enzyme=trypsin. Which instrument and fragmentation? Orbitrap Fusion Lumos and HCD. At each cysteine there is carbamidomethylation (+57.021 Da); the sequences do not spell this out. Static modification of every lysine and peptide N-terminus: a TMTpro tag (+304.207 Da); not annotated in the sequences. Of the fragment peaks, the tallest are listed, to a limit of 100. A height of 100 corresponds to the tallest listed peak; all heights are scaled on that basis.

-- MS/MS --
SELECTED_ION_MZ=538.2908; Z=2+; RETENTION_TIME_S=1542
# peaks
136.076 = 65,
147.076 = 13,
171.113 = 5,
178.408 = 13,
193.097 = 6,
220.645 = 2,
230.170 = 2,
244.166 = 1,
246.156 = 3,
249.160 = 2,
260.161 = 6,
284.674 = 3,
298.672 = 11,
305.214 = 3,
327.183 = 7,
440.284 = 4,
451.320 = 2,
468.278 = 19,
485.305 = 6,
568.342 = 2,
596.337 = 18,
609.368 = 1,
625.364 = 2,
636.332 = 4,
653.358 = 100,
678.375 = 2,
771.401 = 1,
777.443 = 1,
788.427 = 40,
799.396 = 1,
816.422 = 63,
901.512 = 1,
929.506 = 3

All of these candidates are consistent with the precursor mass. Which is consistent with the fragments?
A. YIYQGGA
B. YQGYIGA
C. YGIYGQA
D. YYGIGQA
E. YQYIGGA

Final answer: B, YQGYIGA. Matching b and y ions: 3 for A, 7 for B, 1 for C, 1 for D and 4 for E.

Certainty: 0.98
Peak annotations: imm(Y) 136.08; y2 147.08; int IG 171.11; y3 260.16; tag ion 305.21; a1 440.28; b1 468.28; a2 568.34; b2 596.34; a3 625.36; b3-NH3 636.33; b3 653.36; a4 788.43; b4-NH3 799.40; b4 816.42; a5 901.51; b5 929.51